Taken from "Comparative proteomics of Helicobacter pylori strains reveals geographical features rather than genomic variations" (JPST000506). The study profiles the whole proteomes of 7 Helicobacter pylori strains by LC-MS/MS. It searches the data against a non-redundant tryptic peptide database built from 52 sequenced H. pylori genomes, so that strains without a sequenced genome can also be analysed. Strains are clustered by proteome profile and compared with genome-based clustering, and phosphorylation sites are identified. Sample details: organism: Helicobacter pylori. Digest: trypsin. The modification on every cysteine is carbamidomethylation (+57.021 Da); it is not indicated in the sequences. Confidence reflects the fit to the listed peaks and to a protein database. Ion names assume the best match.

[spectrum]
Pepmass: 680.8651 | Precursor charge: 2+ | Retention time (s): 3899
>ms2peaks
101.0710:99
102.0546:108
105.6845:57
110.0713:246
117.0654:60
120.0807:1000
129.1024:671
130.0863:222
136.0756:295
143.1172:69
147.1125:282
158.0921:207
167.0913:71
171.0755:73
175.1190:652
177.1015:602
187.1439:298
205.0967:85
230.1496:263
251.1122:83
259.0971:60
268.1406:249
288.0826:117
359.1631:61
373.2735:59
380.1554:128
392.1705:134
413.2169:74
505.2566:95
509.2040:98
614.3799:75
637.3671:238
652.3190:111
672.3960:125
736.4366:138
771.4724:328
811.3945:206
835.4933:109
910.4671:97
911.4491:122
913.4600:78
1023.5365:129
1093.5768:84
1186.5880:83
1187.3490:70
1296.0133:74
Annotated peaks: 175.1190: y1 +R | 637.3671: y5 | 736.4366: y6 +V | 835.4933: y7 +V | 1093.5768: y9 +EE | 268.1406: b2 +[-17.0265]-QR | 811.3945: b7 | 910.4671: b8 +V | 1023.5365: b9 +L | 1186.5880: b10 +Y | 158.0921: y1-NH3 | 251.1122: b2-NH3 | 380.1554: b3-NH3 | 509.2040: b4-NH3 | 101.0710: imm. Q | 102.0546: imm. E | 136.0756: imm. Y
Likeliest peptide: [-17.0265]-QREEVVSVLYR (confidence 0.99)
PTMs: cyclisation to pyroglutamate on the N-terminus
Molecular formula: C60H97N17O19
Calculated monoisotopic mass: 1359.7147 Da
Matched intensity: 35%
Bonds covered: 8 of 10
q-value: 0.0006
From protein: Ferric uptake regulation protein (fur, O25671)
Organism: Helicobacter pylori